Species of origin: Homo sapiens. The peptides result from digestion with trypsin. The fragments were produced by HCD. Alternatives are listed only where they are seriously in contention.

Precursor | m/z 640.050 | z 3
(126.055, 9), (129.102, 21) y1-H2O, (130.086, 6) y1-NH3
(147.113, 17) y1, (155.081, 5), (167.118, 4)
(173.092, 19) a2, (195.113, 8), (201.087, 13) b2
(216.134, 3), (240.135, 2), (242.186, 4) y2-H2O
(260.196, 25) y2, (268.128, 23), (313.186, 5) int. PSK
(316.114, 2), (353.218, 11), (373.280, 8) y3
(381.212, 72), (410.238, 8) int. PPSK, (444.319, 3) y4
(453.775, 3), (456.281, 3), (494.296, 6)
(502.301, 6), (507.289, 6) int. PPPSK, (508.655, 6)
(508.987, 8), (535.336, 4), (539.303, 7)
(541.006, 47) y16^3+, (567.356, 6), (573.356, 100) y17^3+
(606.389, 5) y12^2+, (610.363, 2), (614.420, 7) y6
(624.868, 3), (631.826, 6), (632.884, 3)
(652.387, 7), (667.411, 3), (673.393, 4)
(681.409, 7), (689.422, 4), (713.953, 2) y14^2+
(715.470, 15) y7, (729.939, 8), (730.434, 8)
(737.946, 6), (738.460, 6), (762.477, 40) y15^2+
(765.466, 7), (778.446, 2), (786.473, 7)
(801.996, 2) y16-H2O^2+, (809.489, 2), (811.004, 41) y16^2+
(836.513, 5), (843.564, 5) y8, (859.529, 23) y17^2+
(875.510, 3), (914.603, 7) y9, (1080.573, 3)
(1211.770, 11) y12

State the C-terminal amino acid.
Lysine (K)

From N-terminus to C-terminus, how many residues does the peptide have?
19 residues long.

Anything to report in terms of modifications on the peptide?
Modifications to report: none.

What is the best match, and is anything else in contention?
AEPPPSKPTVAKTGLALIK
Estimated probability: 99%
Runners-up: none found